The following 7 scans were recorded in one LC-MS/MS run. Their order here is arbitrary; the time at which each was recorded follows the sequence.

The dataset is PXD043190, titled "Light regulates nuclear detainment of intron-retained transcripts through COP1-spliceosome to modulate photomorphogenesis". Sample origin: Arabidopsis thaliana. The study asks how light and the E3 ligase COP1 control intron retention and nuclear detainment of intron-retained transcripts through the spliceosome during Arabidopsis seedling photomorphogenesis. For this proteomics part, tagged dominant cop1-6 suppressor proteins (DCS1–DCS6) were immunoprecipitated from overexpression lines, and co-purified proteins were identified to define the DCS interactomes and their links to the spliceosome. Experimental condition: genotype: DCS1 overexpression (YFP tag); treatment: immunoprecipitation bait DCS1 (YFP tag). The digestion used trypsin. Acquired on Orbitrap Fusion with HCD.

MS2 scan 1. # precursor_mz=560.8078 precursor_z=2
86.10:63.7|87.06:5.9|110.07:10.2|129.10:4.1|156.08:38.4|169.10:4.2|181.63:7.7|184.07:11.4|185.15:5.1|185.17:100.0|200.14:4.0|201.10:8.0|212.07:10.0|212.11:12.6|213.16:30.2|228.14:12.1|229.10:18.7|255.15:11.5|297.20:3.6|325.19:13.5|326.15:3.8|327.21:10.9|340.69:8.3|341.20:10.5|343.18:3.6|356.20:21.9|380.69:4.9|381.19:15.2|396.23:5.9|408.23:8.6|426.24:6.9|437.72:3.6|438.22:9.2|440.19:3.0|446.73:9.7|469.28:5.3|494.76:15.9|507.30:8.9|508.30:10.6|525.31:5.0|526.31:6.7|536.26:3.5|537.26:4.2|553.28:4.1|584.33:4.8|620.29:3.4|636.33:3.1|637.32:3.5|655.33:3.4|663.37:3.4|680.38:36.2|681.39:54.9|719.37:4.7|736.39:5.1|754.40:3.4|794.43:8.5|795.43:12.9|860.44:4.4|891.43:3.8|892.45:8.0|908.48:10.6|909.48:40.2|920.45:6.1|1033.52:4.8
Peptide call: VINNPNITVH (confidence 0.99)
Peak annotations: 185.17 -> a_2 | 86.10 -> immonium L/I | 156.08 -> y_1 | 680.38 -> y_6 | 213.16 -> b_2 | 356.20 -> y_3 | 229.10 -> int NN | 325.19 -> int PNI | 212.11 -> int NP | 228.14 -> int IN | 255.15 -> y_2 | 327.21 -> b_3 | 908.48 -> y_8 | 110.07 -> immonium H | 794.43 -> y_7 | 340.69 -> y_6++ | 201.10 -> int NN-CO | 426.24 -> int PNIT | 87.06 -> immonium N | 469.28 -> y_4 | 525.31 -> int PNITV | 200.14 -> int IN-CO | 326.15 -> int NNP | 440.19 -> int NNPN
Recorded at 40.8 min

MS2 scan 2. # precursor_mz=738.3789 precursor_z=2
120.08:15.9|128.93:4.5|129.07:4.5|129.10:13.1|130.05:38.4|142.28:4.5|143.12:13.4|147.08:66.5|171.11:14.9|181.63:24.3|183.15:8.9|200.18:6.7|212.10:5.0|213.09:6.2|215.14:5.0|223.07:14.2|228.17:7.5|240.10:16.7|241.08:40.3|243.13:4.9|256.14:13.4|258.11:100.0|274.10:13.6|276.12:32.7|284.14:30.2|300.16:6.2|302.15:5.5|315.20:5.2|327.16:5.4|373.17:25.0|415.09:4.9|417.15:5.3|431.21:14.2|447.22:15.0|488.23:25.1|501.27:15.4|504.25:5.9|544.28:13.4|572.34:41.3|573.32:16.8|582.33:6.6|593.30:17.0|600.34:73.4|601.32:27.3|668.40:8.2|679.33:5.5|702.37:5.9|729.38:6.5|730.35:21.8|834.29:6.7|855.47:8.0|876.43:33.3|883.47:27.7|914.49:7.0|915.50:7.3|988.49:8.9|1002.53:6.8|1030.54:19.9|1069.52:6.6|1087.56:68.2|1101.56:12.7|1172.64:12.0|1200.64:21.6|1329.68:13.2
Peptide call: KVSGEVPWFGIEQ (confidence 0.99)
Peak annotations: 258.11 -> y_2-H2O | 600.34 -> b_6 | 1087.56 -> b_10 | 147.08 -> y_1 | 572.34 -> a_6 | 130.05 -> y_1-NH3 | 876.43 -> y_7 | 276.12 -> y_2 | 284.14 -> int PW | 883.47 -> b_8 | 488.23 -> int PWFG | 373.17 -> int VSGE | 730.35 -> int PWFGIE | 1200.64 -> b_11 | 1030.54 -> b_9 | 593.30 -> y_5 | 120.08 -> immonium F | 501.27 -> b_5 | 447.22 -> int FGIE | 171.11 -> int GI | 431.21 -> int PWF | 274.10 -> int SGE | 143.12 -> int GI-CO | 256.14 -> int PW-CO | 544.28 -> b_10++ | 1329.68 -> b_12 | 855.47 -> a_8 | 228.17 -> b_2 | 200.18 -> a_2 | 582.33 -> b_6-H2O | 729.38 -> precursor-H2O++ | 300.16 -> int GIE | 315.20 -> b_3 | 215.14 -> int IE-CO | 243.13 -> int IE | 129.07 -> y_1-H2O
Recorded at 94.8 min

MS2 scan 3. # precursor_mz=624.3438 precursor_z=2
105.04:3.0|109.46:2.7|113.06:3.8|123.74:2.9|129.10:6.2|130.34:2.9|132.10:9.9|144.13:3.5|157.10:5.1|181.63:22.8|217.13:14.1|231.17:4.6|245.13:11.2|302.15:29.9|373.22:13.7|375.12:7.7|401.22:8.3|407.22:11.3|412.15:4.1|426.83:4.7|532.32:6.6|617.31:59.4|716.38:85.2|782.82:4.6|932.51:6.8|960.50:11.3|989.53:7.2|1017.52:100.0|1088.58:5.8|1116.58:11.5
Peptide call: RLMTDVPFGVL (confidence 0.99)
Peak annotations: 1017.52 -> b_9 | 716.38 -> b_6 | 617.31 -> b_5 | 302.15 -> int PFG | 217.13 -> int PF-CO | 1116.58 -> b_10 | 960.50 -> b_8 | 407.22 -> b_7++ | 245.13 -> int PF | 132.10 -> y_1 | 401.22 -> int VPFG | 932.51 -> a_8 | 532.32 -> y_5 | 129.10 -> int GV-CO | 157.10 -> int GV | 231.17 -> y_2
Recorded at 104.2 min

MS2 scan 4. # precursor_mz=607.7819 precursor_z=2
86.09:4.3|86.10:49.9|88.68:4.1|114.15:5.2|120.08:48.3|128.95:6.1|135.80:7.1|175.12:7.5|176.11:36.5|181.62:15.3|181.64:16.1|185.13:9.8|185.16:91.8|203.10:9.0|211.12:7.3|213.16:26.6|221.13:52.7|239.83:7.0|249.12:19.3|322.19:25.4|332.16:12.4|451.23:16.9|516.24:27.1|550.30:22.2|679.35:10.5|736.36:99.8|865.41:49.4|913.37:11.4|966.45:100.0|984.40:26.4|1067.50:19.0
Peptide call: FTTEGEVEFR (confidence 0.90)
Peak annotations: 966.45 -> y_8 | 736.36 -> y_6 | 221.13 -> a_2 | 865.41 -> y_7 | 120.08 -> immonium F | 322.19 -> y_2 | 550.30 -> y_4 | 249.12 -> b_2 | 1067.50 -> y_9 | 451.23 -> y_3 | 332.16 -> b_3-H2O | 679.35 -> y_5 | 203.10 -> int TT | 175.12 -> y_1
Recorded at 55.1 min

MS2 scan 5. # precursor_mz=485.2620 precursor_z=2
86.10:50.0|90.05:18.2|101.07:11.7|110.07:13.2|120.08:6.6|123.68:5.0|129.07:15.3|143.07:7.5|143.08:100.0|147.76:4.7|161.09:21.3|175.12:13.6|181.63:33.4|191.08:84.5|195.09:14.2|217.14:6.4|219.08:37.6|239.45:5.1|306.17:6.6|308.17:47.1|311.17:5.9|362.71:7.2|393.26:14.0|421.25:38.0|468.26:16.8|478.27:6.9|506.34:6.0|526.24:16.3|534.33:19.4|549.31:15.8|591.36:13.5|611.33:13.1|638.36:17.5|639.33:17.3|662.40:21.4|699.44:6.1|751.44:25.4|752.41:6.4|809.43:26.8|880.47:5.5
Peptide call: SMIGHLLGAA (confidence 0.99)
Peak annotations: 143.08 -> y_2-H2O | 191.08 -> a_2 | 86.10 -> immonium L/I | 308.17 -> int IGH | 421.25 -> int IGHL | 219.08 -> b_2 | 809.43 -> b_8 | 751.44 -> y_8 | 161.09 -> y_2 | 90.05 -> y_1 | 638.36 -> y_7 | 639.33 -> b_6 | 526.24 -> b_5 | 129.07 -> int GA | 195.09 -> int GH | 110.07 -> immonium H | 611.33 -> a_6 | 101.07 -> int GA-CO | 752.41 -> b_7 | 880.47 -> b_9
Recorded at 84.9 min

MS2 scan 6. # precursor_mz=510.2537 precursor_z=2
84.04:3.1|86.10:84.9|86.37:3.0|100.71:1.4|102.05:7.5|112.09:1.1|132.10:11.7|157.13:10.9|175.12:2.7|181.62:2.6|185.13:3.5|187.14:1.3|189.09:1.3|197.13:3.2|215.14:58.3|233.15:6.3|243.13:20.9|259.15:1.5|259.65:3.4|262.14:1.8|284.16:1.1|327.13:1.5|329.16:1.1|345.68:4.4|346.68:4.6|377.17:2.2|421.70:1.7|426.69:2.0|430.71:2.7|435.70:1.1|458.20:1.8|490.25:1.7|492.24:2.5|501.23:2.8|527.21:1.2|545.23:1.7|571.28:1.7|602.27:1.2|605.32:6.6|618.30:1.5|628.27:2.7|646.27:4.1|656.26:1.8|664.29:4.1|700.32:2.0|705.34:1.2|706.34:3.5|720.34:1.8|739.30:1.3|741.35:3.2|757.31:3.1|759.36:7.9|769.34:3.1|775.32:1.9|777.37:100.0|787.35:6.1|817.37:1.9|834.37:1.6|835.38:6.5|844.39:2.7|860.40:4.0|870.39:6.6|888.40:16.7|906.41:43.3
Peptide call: LEGDRESTL (confidence 0.99)
Peak annotations: 777.37 -> y_7 | 86.10 -> immonium L/I | 215.14 -> a_2 | 906.41 -> y_8 | 243.13 -> b_2 | 888.40 -> b_8 | 132.10 -> y_1 | 759.36 -> y_7-H2O | 102.05 -> immonium E | 870.39 -> b_8-H2O | 605.32 -> y_5 | 233.15 -> y_2 | 787.35 -> b_7 | 84.04 -> immonium E-H2O | 769.34 -> b_7-H2O | 700.32 -> b_6 | 458.20 -> int EGDR | 720.34 -> y_6 | 571.28 -> b_5 | 189.09 -> int ST | 435.70 -> b_8-H2O++ | 112.09 -> immonium R-NH3 | 329.16 -> int GDR
Recorded at 25.1 min

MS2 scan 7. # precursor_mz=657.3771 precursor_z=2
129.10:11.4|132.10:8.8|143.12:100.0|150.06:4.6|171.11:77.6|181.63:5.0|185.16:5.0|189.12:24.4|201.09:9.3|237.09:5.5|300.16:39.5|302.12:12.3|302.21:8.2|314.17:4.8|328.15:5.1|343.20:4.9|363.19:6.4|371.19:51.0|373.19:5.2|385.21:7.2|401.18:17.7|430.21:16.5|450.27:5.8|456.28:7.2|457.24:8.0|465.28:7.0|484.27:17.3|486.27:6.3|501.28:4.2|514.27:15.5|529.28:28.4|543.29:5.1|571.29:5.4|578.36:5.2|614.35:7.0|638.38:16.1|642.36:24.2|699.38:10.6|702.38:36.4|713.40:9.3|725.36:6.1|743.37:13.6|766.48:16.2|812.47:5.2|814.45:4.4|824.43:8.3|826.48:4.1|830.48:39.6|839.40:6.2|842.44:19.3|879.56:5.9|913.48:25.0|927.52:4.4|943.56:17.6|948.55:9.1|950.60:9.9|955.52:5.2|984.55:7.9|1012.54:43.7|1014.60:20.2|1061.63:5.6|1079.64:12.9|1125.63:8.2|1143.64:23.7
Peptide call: AVEAIKPGM[Oxidation]VLGL (confidence 0.85); AVEAIKP[Oxidation]GMVLGL (confidence 0.10)
The peaks do not settle the modification site.
Peak annotations (best match): 143.12 -> a_2 | 171.11 -> b_2 | 371.19 -> b_4 | 1012.54 -> b_10 | 830.48 -> y_8 | 300.16 -> b_3 | 702.38 -> y_7 | 913.48 -> b_9 | 189.12 -> y_2 | 1143.64 -> y_11 | 1014.60 -> y_10 | 401.18 -> int PGM[Oxidation]V | 943.56 -> y_9 | 484.27 -> b_5 | 430.21 -> int KPGM[Oxidation] | 766.48 -> y_8-CH4SO | 638.38 -> y_7-CH4SO | 514.27 -> int PGM[Oxidation]VL | 1079.64 -> y_11-CH4SO | 302.12 -> int PGM[Oxidation] | 950.60 -> y_10-CH4SO | 201.09 -> int EA | 948.55 -> b_10-CH4SO | 132.10 -> y_1 | 302.21 -> y_3 | 1125.63 -> b_11 | 457.24 -> b_9++ | 984.55 -> a_10 | 456.28 -> a_5 | 879.56 -> y_9-CH4SO | 1061.63 -> b_11-CH4SO | 571.29 -> int PGM[Oxidation]VLG | 343.20 -> a_4 | 314.17 -> int EAI
Recorded at 89.0 min